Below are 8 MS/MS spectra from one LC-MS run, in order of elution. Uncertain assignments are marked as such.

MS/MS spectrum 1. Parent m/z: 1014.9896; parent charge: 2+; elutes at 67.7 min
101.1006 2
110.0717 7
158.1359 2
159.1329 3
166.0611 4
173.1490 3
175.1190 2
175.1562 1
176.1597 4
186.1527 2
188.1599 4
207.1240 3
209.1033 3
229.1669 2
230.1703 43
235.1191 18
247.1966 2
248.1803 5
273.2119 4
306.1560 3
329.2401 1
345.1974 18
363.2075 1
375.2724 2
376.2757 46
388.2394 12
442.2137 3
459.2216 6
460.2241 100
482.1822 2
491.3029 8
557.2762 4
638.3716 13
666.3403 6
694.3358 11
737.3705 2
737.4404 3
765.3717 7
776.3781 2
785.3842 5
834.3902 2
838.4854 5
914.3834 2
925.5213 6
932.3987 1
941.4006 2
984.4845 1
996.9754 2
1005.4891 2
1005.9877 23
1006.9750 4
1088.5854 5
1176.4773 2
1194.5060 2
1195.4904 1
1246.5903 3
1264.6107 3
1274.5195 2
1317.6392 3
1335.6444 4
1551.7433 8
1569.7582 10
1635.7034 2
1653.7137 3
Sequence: no reliable match

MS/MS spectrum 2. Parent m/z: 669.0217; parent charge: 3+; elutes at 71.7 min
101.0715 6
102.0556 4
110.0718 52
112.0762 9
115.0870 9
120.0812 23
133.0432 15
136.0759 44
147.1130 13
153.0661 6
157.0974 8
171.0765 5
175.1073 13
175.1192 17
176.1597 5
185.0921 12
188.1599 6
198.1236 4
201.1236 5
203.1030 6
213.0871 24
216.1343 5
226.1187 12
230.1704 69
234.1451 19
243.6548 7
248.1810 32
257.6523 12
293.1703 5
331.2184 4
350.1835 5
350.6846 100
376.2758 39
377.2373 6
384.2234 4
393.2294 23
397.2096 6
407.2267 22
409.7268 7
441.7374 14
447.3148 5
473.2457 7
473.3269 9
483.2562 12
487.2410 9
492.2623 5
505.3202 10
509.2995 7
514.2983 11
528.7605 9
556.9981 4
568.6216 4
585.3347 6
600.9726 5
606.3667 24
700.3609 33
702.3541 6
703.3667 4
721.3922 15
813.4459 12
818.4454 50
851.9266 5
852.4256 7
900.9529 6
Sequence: [TMT6plex]-FHADIC[Carbamidomethyl]TLPDTEK[TMT6plex] (99%)
Elemental formula: C83[13C]8H143N19[15N]2O27S | Calculated monoisotopic mass: 2004.0392 Da | Intensity explained: 61% | Bond coverage: 11 of 12 | Cleavage: one end was not made by the enzyme | Order not shown by the fragments: T7-L8
Ion assignments: 376.2758 = y1 +K[TMT6plex] | 505.3202 = y2 +E | 606.3667 = y3 +T | 721.3922 = y4 +D | 818.4454 = y5 +P | 409.7268 = y5++ | 377.2373 = b1 +[TMT6plex]-F | 514.2983 = b2 +H | 257.6523 = b2++ | 585.3347 = b3 +A | 293.1703 = b3++ | 700.3609 = b4 +D | 350.6846 = b4++ | 813.4459 = b5 +I | 407.2267 = b5++ | 487.2410 = b6++ +C[Carbamidomethyl] | 702.3541 = y10-NH3++ | 528.7605 = b7-H2O++ | 185.0921 = internal PD-CO | 213.0871 = internal PD | 102.0556 = immonium E | 110.0718 = immonium H | 120.0812 = immonium F | 133.0432 = immonium C(cam) | 230.1704 = whole tag

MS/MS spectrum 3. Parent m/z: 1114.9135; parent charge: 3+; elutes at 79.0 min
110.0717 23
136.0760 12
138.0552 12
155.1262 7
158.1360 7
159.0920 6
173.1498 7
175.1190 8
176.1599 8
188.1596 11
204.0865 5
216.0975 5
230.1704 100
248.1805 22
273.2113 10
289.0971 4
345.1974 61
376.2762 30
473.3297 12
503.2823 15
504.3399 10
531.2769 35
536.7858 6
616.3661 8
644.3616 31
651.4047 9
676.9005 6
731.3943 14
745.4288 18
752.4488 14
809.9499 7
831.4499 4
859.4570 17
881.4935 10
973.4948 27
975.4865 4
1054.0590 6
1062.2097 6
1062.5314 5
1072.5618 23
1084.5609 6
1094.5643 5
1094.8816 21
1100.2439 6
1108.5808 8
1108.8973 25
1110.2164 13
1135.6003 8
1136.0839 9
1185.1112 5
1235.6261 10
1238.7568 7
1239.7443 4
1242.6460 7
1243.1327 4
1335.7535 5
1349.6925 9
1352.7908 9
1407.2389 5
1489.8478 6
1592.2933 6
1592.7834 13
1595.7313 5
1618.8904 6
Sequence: [TMT6plex]-DWLSQNVYTC[Carbamidomethyl]QVEHNK[TMT6plex]ETFQK[TMT6plex] picked at isotope +1 (99%)
Elemental formula: C140[13C]12H232N35[15N]3O44S | Calculated monoisotopic mass: 3340.7119 Da | Intensity explained: 71% | Bond coverage: 17 of 20 | Order not shown by the fragments: T9-V12
Ion assignments: 376.2762 = y1 +K[TMT6plex] | 504.3399 = y2 +Q | 651.4047 = y3 +F | 752.4488 = y4 +T | 881.4935 = y5 +E | 1238.7568 = y6 +K[TMT6plex] | 1352.7908 = y7 +N | 676.9005 = y7++ | 1489.8478 = y8 +H | 745.4288 = y8++ | 1618.8904 = y9 +E | 809.9499 = y9++ | 1054.0590 = y13++ | 1135.6003 = y14++ +Y | 1185.1112 = y15++ +V | 1349.6925 = y18++ +SQN | 345.1974 = b1 +[TMT6plex]-D | 531.2769 = b2 +W | 644.3616 = b3 +L | 731.3943 = b4 +S | 859.4570 = b5 +Q | 973.4948 = b6 +N | 1072.5618 = b7 +V | 1235.6261 = b8 +Y | 1335.7535 = y7-NH3 | 503.2823 = a2 | 616.3661 = a3 | 1108.5808 = precursor-H2O+++ | 1108.8973 = precursor-NH3+++ | 216.0975 = internal SQ | 289.0971 = internal C[Carbamidomethyl]Q | 110.0717 = immonium H | 136.0760 = immonium Y | 159.0920 = immonium W | 230.1704 = whole tag

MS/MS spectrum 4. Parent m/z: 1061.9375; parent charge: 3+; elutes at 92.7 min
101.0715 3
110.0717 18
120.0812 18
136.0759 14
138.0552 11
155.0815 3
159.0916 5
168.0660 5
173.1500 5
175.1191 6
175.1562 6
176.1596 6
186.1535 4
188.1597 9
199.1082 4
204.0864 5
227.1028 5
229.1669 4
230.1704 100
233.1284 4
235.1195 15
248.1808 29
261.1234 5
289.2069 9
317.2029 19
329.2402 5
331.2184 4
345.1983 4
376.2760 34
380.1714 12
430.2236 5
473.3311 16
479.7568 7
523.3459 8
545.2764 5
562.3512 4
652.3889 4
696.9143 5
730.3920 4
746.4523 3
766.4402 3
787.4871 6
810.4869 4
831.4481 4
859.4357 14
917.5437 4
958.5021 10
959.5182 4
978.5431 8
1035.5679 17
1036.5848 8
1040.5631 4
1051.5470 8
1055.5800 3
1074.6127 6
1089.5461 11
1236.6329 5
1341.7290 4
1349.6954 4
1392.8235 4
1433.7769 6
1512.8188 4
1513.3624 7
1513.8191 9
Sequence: [TMT6plex]-SPTSQEVMFLTIQVK[TMT6plex]GPTQEFK[TMT6plex] picked at isotope +1 (99%)
Elemental formula: C136[13C]12H239N30[15N]3O41S | Calculated monoisotopic mass: 3181.7666 Da | Intensity explained: 52% | Bond coverage: 15 of 21 | Order not shown by the fragments: P2-Q5, T11-I12, P17-Q19
Ion assignments: 376.2760 = y1 +K[TMT6plex] | 523.3459 = y2 +F | 652.3889 = y3 +E | 978.5431 = y6 +PTQ | 1035.5679 = y7 +G | 1392.8235 = y8 +K[TMT6plex] | 696.9143 = y8++ | 746.4523 = y9++ +V | 810.4869 = y10++ +Q | 917.5437 = y12++ +TI | 1433.7769 = y21++ | 317.2029 = b1 +[TMT6plex]-S | 730.3920 = b5 | 859.4357 = b6 +E | 958.5021 = b7 +V | 1089.5461 = b8 +M | 1236.6329 = b9 +F | 1349.6954 = b10 +L | 1074.6127 = b15++ | 289.2069 = a1 | 1055.5800 = precursor-H2O+++ | 101.0715 = immonium Q | 120.0812 = immonium F | 230.1704 = whole tag

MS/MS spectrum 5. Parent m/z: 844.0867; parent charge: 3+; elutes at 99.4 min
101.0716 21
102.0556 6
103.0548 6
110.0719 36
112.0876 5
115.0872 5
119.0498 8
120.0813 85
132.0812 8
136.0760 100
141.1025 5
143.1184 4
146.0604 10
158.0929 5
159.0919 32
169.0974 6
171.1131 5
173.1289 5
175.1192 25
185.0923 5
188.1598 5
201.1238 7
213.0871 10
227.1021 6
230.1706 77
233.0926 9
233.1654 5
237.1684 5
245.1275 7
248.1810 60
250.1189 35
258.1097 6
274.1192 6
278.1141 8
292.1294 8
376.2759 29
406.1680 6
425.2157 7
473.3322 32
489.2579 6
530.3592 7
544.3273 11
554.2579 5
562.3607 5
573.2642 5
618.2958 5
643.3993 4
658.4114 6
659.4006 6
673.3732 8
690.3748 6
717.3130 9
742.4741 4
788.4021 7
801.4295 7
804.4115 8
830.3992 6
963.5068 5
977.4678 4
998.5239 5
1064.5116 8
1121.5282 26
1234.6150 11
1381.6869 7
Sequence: NYQEAK[TMT6plex]DAFLGSFLYEYSR (99%)
Elemental formula: C114[13C]4H169N26[15N]O35 | Calculated monoisotopic mass: 2529.2379 Da | Intensity explained: 58% | Bond coverage: 14 of 18 | Order not shown by the fragments: N1-Y2, A5-K6, D7-A8, Y17-S18
Ion assignments: 175.1192 = y1 +R | 425.2157 = y3 +YS | 554.2579 = y4 +E | 717.3130 = y5 +Y | 830.3992 = y6 +L | 977.4678 = y7 +F | 1064.5116 = y8 +S | 1121.5282 = y9 +G | 1234.6150 = y10 +L | 1381.6869 = y11 +F | 998.5239 = y15++ | 278.1141 = b2 +NY | 406.1680 = b3 +Q | 963.5068 = b6 +EAK[TMT6plex] | 158.0929 = y1-NH3 | 245.1275 = y2-NH3 | 250.1189 = a2 | 143.1184 = internal LG-CO | 171.1131 = internal LG | 258.1097 = internal QE | 292.1294 = internal YQ | 544.3273 = internal AK[TMT6plex]D | 673.3732 = internal EAK[TMT6plex]D | 101.0716 = immonium Q | 102.0556 = immonium E | 112.0876 = immonium R-NH3 | 120.0813 = immonium F | 136.0760 = immonium Y | 230.1706 = whole tag

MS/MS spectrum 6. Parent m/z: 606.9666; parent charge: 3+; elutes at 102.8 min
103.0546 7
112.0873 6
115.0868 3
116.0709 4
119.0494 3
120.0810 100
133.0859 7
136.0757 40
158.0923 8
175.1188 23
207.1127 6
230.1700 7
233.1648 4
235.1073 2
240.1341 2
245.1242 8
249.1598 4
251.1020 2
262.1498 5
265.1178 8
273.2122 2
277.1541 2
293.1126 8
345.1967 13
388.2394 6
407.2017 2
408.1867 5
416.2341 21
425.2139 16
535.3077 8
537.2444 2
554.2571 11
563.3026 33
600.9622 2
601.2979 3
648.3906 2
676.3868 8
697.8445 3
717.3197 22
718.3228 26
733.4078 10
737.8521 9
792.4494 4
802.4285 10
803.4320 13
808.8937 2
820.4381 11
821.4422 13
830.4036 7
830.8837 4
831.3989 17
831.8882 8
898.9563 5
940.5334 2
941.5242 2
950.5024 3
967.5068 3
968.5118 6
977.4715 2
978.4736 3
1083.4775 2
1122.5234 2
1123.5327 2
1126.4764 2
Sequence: none found

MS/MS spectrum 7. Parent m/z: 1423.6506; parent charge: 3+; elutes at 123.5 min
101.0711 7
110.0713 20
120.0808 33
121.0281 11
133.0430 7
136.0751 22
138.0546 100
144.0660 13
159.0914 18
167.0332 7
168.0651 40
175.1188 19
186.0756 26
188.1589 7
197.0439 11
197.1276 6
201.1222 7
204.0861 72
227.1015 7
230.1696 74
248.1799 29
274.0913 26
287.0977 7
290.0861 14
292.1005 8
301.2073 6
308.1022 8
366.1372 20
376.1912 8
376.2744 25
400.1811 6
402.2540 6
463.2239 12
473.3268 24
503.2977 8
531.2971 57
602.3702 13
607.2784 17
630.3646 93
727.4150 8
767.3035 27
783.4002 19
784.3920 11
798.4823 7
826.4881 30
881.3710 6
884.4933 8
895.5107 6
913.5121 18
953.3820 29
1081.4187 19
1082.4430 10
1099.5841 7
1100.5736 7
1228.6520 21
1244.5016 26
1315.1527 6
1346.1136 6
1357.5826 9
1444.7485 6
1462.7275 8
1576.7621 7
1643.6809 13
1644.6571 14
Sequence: [TMT6plex]-ATEVPVSWESFNNGDC[Carbamidomethyl]FILDLGNDIYQWC[Carbamidomethyl]GSSSNR picked at isotope +2 (55%); alternatively [TMT6plex]-ATEVPVSWESFNN[Deamidated]GDC[Carbamidomethyl]FILDLGNDIYQWC[Carbamidomethyl]GSSSNR picked at isotope +1 (35%)
Either deamidation, or the instrument picked a heavier isotope.
Ion assignments under the best match: 175.1188 = y1 +R | 376.1912 = y3 +SN | 463.2239 = y4 +S | 607.2784 = y6 +GS | 767.3035 = y7 +C[Carbamidomethyl] | 953.3820 = y8 +W | 1244.5016 = y10 +YQ | 1357.5826 = y11 +I | 1643.6809 = y14 +GND | 301.2073 = b1 +[TMT6plex]-A | 402.2540 = b2 +T | 531.2971 = b3 +E | 630.3646 = b4 +V | 727.4150 = b5 +P | 826.4881 = b6 +V | 913.5121 = b7 +S | 1099.5841 = b8 +W | 1228.6520 = b9 +E | 1462.7275 = b11 +SF | 1576.7621 = b12 +N | 895.5107 = b7-H2O | 1444.7485 = b11-H2O | 503.2977 = a3 | 602.3702 = a4 | 197.1276 = internal VP | 287.0977 = internal NGD | 308.1022 = internal C[Carbamidomethyl]F | 400.1811 = internal DLGN | 101.0711 = immonium Q | 120.0808 = immonium F | 133.0430 = immonium C(cam) | 136.0751 = immonium Y | 159.0914 = immonium W | 230.1696 = whole tag

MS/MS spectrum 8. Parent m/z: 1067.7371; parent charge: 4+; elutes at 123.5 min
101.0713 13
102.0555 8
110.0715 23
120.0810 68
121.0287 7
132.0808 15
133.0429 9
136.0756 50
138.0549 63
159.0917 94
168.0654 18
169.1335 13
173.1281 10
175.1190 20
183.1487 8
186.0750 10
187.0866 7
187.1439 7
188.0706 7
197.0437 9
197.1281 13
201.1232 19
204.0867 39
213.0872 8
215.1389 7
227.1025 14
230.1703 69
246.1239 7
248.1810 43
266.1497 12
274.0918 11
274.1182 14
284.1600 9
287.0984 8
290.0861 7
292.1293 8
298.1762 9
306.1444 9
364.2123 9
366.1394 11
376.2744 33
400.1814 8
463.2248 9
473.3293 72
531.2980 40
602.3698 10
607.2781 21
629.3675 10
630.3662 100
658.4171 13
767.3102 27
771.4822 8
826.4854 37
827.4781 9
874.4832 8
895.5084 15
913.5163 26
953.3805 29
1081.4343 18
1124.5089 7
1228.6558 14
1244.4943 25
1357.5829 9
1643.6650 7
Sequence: [TMT6plex]-ATEVPVSWESFNN[Deamidated]GDC[Carbamidomethyl]FILDLGNDIYQWC[Carbamidomethyl]GSSSNR (60%); alternatively [TMT6plex]-ATEVPVSWESFNNGDC[Carbamidomethyl]FILDLGNDIYQWC[Carbamidomethyl]GSSSNR picked at isotope +1 (15%); alternatively [TMT6plex]-ATEVPVSWESFN[Deamidated]NGDC[Carbamidomethyl]FILDLGNDIYQWC[Carbamidomethyl]GSSSNR (10%)
Either deamidation, or the instrument picked a heavier isotope.
Ion assignments under the best match: 175.1190 = y1 +R | 463.2248 = y4 +SSN | 607.2781 = y6 +GS | 767.3102 = y7 +C[Carbamidomethyl] | 953.3805 = y8 +W | 1081.4343 = y9 +Q | 1244.4943 = y10 +Y | 1357.5829 = y11 +I | 1643.6650 = y14 +GND | 531.2980 = b3 +[TMT6plex]-ATE | 630.3662 = b4 +V | 826.4854 = b6 +PV | 913.5163 = b7 +S | 1228.6558 = b9 +WE | 895.5084 = b7-H2O | 602.3698 = a4 | 169.1335 = internal VP-CO | 197.1281 = internal VP | 246.1239 = internal SW-CO | 266.1497 = internal PVS-H2O | 274.1182 = internal SW | 284.1600 = internal PVS | 287.0984 = internal NN[Deamidated]G | 292.1293 = internal YQ | 400.1814 = internal DLGN | 101.0713 = immonium Q | 102.0555 = immonium E | 120.0810 = immonium F | 133.0429 = immonium C(cam) | 136.0756 = immonium Y | 159.0917 = immonium W | 230.1703 = whole tag

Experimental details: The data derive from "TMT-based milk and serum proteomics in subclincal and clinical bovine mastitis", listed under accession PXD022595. The sample analysed here came from Bos taurus. Naturally occurring bovine mastitis was studied by quantifying milk and serum proteome changes in healthy cows, cows with subclinical mastitis and cows with clinical mastitis. Samples from individual cows were TMT sixplex labelled together with a pooled internal standard and analysed by shotgun LC-MS/MS; these runs are the serum sets. Sample details: material: serum. The peptides come from proteins digested with trypsin. Spectrometer: Q Exactive.